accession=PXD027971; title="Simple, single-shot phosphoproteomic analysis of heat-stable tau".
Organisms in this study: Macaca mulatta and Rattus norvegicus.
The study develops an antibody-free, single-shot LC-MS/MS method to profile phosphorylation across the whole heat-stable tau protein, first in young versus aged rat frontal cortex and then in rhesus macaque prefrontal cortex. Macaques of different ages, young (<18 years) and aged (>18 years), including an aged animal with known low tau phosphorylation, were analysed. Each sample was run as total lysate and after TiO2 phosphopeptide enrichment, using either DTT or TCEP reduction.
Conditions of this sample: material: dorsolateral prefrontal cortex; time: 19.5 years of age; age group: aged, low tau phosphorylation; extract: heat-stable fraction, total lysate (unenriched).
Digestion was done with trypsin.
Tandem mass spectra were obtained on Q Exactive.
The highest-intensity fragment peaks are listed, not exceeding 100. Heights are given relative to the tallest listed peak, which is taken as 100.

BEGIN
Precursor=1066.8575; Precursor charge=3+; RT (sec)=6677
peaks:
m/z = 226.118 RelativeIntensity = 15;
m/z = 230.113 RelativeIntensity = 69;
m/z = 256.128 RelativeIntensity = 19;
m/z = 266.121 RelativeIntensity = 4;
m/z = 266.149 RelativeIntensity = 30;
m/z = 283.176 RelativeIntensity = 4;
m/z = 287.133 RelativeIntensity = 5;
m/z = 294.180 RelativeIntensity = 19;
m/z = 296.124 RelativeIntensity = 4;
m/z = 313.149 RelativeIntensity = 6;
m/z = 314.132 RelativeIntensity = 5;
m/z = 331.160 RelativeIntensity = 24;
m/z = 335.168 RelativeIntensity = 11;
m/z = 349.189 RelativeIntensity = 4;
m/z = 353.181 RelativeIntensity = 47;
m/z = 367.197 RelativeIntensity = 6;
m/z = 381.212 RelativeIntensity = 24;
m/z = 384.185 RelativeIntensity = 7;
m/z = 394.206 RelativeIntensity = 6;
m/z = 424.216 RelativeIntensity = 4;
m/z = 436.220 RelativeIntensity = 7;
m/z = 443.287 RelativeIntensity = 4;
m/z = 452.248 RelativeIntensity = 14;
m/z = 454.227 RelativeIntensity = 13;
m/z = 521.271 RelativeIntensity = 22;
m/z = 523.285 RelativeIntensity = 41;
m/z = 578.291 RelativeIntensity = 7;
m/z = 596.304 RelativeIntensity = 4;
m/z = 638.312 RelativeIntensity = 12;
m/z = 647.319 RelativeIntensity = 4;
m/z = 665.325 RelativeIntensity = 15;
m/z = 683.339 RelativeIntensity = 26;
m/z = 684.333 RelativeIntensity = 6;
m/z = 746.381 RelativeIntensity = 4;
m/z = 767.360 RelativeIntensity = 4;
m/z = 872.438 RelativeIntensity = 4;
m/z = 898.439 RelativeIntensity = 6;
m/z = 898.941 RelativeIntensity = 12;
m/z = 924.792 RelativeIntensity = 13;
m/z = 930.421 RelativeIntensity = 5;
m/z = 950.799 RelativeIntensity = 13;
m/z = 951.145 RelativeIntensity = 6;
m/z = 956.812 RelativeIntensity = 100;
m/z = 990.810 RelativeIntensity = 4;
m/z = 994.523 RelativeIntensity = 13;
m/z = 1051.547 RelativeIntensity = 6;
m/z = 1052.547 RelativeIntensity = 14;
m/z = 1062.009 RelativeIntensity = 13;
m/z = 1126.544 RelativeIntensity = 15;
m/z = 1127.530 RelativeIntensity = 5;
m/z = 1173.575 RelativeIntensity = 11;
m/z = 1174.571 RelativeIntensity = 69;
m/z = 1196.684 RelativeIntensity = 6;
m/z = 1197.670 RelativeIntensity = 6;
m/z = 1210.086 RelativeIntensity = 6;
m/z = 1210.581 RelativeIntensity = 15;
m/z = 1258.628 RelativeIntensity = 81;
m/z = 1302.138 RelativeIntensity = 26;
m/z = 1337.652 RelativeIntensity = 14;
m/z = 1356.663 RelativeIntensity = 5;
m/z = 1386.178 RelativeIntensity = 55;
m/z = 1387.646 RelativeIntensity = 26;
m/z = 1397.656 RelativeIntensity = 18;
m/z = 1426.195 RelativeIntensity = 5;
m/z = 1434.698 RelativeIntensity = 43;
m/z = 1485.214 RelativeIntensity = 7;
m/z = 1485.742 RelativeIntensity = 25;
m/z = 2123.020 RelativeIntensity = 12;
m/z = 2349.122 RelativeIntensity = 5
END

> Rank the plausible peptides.
TQTPPASPAPQPTEERLPSSPVYEDAASFK
Chance of being right: 0.99

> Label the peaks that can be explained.
226.12	int. PQ
230.11	b2
256.13	int. PAS
266.15	int. PPA
294.18	y2
313.15	b3-H2O
314.13	b3-NH3
331.16	b3
353.18	int. PPAS
367.20	int. TPPA
381.21	y3
384.19	y7^2
394.21	int. PAPQ
424.22	int. QTPP
452.25	y4
521.27	int. PPASPA
523.29	y5
578.29	b6-H2O
596.30	b6
638.31	y6
665.33	b7-H2O
683.34	b7
767.36	y7
898.44	y16^2
898.94	y16^2 iso1
930.42	y8
1062.01	y19^2
1126.54	y10
1173.58	b12
1174.57	y21^2
1210.09	y22^2
1210.58	y22^2 iso1
1258.63	y23^2
1302.14	y24^2
1337.65	y25^2
1386.18	y26^2
1397.66	y13
1426.20	y27-NH3^2
1434.70	y27^2
1485.21	y28^2
2123.02	y19

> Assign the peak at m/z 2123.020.
m/z 2123.020 is assigned as y19, that is, the last 19 residues (PTEERLPSSPVYEDAASFK), charge 1+.

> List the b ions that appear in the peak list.
b2, b3, b6, b7 and b12.

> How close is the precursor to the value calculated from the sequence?
Expected m/z 1066.8578; deviation -0.3 ppm.